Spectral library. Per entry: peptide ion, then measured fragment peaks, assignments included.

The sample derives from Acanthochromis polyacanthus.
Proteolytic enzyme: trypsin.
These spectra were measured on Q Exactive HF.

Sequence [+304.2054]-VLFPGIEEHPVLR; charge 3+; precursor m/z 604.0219
102.055:10 (imm(E)), 103.054:3, 110.072:78 (imm(H)), 127.087:4 (PG-CO internal), 136.076:7, 139.086:11, 141.092:4, 141.102:6, 143.100:13, 143.118:3,
145.098:3, 145.109:8, 147.107:11, 149.116:9, 155.082:35 (PG internal), 157.097:7, 158.093:3 (y1-NH3), 160.088:3, 161.110:7, 165.117:4,
169.134:6 (PV-CO internal), 175.119:35 (y1), 197.128:9 (PV internal), 201.183:16, 205.190:8, 219.193:10, 233.165:3, 235.120:3 (HP internal), 240.170:11, 249.097:4 (EH-H2O internal),
267.107:4 (EH internal), 268.165:10 (PGI internal), 271.177:11 (y2-NH3), 288.201:8 (y2), 302.149:4 (FPG internal), 305.210:22 (cleaved tag), 310.213:3 (PVL internal), 376.283:11 (a1), 378.140:3, 387.273:3 (y3),
397.206:9 (PGIE internal), 403.280:4, 404.279:100 (b1), 418.296:4, 447.280:7, 451.310:7, 467.299:9 (y4-NH3), 484.324:77 (y4), 489.366:9 (a2), 516.367:7,
517.364:76 (b2), 546.353:9, 621.383:33 (y5), 636.434:11 (a3), 663.307:8 (PGIEEH internal), 664.430:40 (b3), 750.428:18 (y6), 818.503:18 (b5), 879.471:27 (y7), 880.462:8,
992.533:3 (y8), 1049.565:13 (y9), 1146.634:21 (y10), 1148.623:4
Confidence: 99%

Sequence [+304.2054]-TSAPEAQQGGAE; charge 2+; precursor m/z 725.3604
101.071:48 (imm(Q)), 102.056:11 (imm(E)), 127.210:8, 147.108:12, 148.061:87 (y1), 158.964:16, 159.105:13, 160.088:54, 162.095:34, 163.098:77,
166.100:13, 169.061:10, 186.087:52 (GGA internal), 201.183:32, 212.844:12, 212.864:9, 219.098:38 (y2), 219.193:13, 227.103:37, 240.098:15,
243.109:14 (QGG internal), 257.124:9, 269.124:15, 276.120:9 (y3), 297.121:11, 298.139:29 (APE internal), 323.220:43, 361.167:16, 374.901:11, 382.751:8,
426.200:16 (PEAQ internal), 443.189:12 (y5-H2O), 475.278:11 (b2-H2O), 497.137:46, 515.144:11, 518.321:10, 528.307:16, 546.317:100 (b3-H2O), 564.331:27 (b3), 611.352:13,
772.413:51 (b5-H2O), 790.414:16, 843.438:39, 861.463:11 (b6), 971.502:48 (b7-H2O)
Confidence: 99%

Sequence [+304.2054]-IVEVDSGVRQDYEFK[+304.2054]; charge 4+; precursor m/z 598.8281
101.071:7 (imm(Q)), 102.055:33 (imm(E)), 103.054:3, 104.053:4, 110.072:52, 112.087:3 (imm(R-NH3)), 129.102:7, 136.076:59 (imm(Y)), 139.087:28, 141.093:7,
141.103:12, 143.100:35, 145.110:31, 147.107:22, 149.117:27, 153.109:9, 157.097:11, 158.081:7, 159.104:4, 160.088:12,
161.111:28, 162.094:13, 163.098:14, 165.117:15, 166.102:17, 175.119:24, 183.113:8, 183.149:3, 187.089:4, 188.151:4,
201.123:11, 201.183:76, 203.184:13, 205.190:39, 211.108:4, 219.194:66, 221.194:9, 223.201:28, 229.118:15, 272.171:4,
299.694:3 (y2 2+), 305.210:44 (cleaved tag), 323.222:8, 362.232:4, 376.246:3, 390.299:11 (a1), 417.294:7, 418.294:100 (b1), 420.238:3, 434.251:4,
450.311:7, 451.315:99 (y1), 517.362:37 (b2), 522.356:4, 643.312:11, 646.405:51 (b3), 727.430:3 (y3), 751.905:4 (b11 2+), 758.342:3, 766.898:4 (y10 2+),
824.423:4 (y11 2+), 860.498:8 (b5), 890.479:3 (y4), 1228.585:3
Confidence: 99%